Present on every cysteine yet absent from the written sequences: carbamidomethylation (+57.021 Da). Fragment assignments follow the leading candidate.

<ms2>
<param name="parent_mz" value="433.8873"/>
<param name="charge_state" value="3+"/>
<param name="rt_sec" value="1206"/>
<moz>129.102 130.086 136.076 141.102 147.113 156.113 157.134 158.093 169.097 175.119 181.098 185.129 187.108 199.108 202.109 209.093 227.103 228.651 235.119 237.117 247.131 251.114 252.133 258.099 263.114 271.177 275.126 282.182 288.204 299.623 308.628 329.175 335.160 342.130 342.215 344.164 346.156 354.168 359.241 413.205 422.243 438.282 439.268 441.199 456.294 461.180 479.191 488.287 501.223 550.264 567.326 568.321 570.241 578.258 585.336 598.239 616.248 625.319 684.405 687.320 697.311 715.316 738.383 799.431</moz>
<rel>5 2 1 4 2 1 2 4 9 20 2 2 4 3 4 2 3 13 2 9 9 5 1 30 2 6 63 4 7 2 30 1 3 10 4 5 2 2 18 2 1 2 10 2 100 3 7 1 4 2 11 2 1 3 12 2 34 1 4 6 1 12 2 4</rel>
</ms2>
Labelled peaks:
internal PA-CO	141.102
internal AL-CO	157.134
y1-NH3	158.093
internal PA	169.097
y1	175.119
internal AL	185.129
internal PE-CO	199.108
internal PE-H2O	209.093
internal PE	227.103
y4^2+	228.651
internal HP	235.119
a2	247.131
b4^2+	251.114
y2-NH3	271.177
b2	275.126
internal PAL	282.182
y2	288.204
b5-H2O^2+	299.623
b5^2+	308.628
internal PED	342.130
y3-NH3	342.215
b3-H2O	354.168
y3	359.241
y4-H2O	438.282
y4-NH3	439.268
internal PEDV	441.199
y4	456.294
internal HPED	479.191
b4	501.223
y5-H2O	567.326
internal PEDVE	570.241
y5	585.336
b5-H2O	598.239
b5	616.248
y6	684.405
a6	687.320
b6-H2O	697.311
b6	715.316
y7	799.431
Assignment: HHPEDVEPALR (0.99)
Molecular formula: C56H86N18O18
Calculated mass: 1298.6367 Da
Precursor mass error: +2.6 ppm
Matched intensity: 83%
Cleavages seen: 8 of 10
Precursor neutral mass: 1298.640 Da
Residues the ladder does not order: P3-E4

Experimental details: Species: Mus musculus. Cleavage enzyme: trypsin. Tandem mass spectra were obtained on Orbitrap Fusion Lumos by means of HCD fragmentation.